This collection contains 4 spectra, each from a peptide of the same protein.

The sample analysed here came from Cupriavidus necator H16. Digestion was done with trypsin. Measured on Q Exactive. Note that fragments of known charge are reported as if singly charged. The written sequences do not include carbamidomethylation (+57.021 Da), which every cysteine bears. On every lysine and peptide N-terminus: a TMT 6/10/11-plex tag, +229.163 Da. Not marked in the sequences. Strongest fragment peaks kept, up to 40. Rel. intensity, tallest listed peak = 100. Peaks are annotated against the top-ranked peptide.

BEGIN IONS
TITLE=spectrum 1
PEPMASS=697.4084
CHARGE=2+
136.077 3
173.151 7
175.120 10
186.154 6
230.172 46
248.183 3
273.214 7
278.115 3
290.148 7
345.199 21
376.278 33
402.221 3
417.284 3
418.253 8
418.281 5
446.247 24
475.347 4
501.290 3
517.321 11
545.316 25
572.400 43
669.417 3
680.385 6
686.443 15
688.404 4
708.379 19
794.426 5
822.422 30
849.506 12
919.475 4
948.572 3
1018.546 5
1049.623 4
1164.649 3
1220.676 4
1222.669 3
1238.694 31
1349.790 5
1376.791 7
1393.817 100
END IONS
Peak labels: 376.278 y1, 475.347 y2, 572.400 y3, 686.443 y4, 849.506 y5, 948.572 y6, 1049.623 y7, 345.199 b1, 446.247 b2, 545.316 b3, 708.379 b4, 822.422 b5, 919.475 b6, 1018.546 b7, 669.417 y4-17, 418.253 a2, 517.321 a3, 680.385 a4, 794.426 a5, 688.404 precursor-18(2+), 1393.817 precursor, 278.115 int YN, 136.077 immonium Y, 230.172 cleaved tag
Hits:
#1 DTVYNPVK	high

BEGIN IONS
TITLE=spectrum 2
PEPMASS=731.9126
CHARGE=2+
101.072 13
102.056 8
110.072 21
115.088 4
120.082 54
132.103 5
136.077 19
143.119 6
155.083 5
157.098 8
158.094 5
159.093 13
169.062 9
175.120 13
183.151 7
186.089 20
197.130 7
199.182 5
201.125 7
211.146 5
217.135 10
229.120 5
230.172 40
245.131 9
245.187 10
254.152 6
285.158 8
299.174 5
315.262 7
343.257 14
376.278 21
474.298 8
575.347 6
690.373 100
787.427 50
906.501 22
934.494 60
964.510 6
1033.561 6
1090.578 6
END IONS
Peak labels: 132.103 y1, 245.187 y2, 343.257 b1, 474.298 b2, 575.347 b3, 690.373 b4, 787.427 b5, 934.494 b6, 1033.561 b7, 1090.578 b8, 315.262 a1, 906.501 a6, 157.098 int VG, 158.094 int GQ-28, 186.089 int GQ, 217.135 int PF-28, 245.131 int PF, 285.158 int VGQ, 299.174 int GQL, 101.072 immonium Q, 120.082 immonium F, 230.172 cleaved tag
Hits:
#1 IMTDPFVGQLI	high

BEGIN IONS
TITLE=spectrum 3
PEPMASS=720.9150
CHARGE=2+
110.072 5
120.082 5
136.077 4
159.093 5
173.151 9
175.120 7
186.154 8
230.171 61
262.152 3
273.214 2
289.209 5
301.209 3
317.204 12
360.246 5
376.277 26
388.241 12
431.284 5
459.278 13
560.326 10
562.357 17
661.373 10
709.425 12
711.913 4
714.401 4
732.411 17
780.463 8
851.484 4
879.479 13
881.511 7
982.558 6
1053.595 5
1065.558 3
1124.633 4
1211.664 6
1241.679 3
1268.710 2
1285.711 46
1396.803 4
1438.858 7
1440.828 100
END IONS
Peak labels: 376.277 y1, 562.357 y2, 709.425 y3, 780.463 y4, 881.511 y5, 982.558 y6, 1053.595 y7, 1124.633 y8, 317.204 b1, 388.241 b2, 459.278 b3, 560.326 b4, 661.373 b5, 732.411 b6, 879.479 b7, 1065.558 b8, 714.401 b6-18, 289.209 a1, 360.246 a2, 431.284 a3, 851.484 a7, 711.913 precursor-18(2+), 1440.828 precursor, 120.082 immonium F, 159.093 immonium W, 230.171 cleaved tag
Hits:
#1 SAATTAFWK	high

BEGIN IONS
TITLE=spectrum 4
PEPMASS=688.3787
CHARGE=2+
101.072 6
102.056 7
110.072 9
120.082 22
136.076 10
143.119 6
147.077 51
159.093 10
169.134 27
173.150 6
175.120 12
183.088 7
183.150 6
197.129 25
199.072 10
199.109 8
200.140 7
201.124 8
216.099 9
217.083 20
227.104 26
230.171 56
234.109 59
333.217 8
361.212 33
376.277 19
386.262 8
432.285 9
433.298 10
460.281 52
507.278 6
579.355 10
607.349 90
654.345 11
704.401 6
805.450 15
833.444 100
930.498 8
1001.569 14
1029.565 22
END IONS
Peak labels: 147.077 y1, 234.109 y2, 361.212 b1, 460.281 b2, 607.349 b3, 704.401 b4, 833.444 b5, 930.498 b6, 1029.565 b7, 216.099 y2-18, 217.083 y2-17, 654.345 y6-18, 333.217 a1, 432.285 a2, 579.355 a3, 805.450 a5, 1001.569 a7, 169.134 int PV-28, 197.129 int PV, 199.109 int PE-28, 201.124 int IS, 227.104 int PE, 101.072 immonium Q, 102.056 immonium E, 120.082 immonium F, 230.171 cleaved tag
Hits:
#1 MVFPEPVISQ	high

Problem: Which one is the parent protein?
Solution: Elongation factor G (fusA, Q0K611).

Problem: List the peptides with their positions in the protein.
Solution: SAATTAFWK (65-73), IMTDPFVGQLI (324-334), DTVYNPVK (347-354), MVFPEPVISQ (409-418).

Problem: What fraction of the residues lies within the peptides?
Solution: Residue count: 38 covered of 702 total (5%).